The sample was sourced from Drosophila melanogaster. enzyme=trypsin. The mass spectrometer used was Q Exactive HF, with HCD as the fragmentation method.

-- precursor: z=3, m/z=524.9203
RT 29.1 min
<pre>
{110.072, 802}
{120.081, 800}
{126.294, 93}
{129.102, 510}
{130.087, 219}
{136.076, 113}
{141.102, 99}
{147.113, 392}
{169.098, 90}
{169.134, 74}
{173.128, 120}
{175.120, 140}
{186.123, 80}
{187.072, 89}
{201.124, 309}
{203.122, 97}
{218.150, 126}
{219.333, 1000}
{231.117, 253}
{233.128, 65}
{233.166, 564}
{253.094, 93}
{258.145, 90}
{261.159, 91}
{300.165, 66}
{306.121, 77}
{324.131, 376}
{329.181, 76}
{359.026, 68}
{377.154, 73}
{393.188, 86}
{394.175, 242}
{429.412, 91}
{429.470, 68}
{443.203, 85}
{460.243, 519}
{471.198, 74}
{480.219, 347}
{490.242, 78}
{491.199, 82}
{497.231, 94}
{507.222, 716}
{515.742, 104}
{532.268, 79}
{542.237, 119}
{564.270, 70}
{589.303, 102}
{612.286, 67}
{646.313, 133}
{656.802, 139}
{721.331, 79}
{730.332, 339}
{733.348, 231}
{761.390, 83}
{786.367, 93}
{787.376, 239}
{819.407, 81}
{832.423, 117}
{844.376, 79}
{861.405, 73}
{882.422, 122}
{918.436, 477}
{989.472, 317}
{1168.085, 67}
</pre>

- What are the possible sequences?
  IFADHAGQSGGGEQAK (0.99)

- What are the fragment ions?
  imm H = 110.07, imm F = 120.08, y1-H2O = 129.10, y1-NH3 = 130.09, y1 = 147.11, internal-AD = 187.07, y2-NH3 = 201.12, y2 = 218.15, a2 = 233.17, internal-DH = 253.09, b2 = 261.16, internal-ADH = 324.13, y3-NH3 = 329.18, internal-FADH = 471.20, y5 = 532.27, y6 = 589.30, y7 = 646.31, y14++ = 656.80, y15-H2O++ = 721.33, y15++ = 730.33, y8 = 733.35, y9-NH3 = 844.38, y9 = 861.41, y10 = 918.44, y11 = 989.47

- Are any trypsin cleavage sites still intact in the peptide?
  No, none.

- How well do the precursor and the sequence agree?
  We calculate m/z 524.9182, so the error is +4.0 ppm.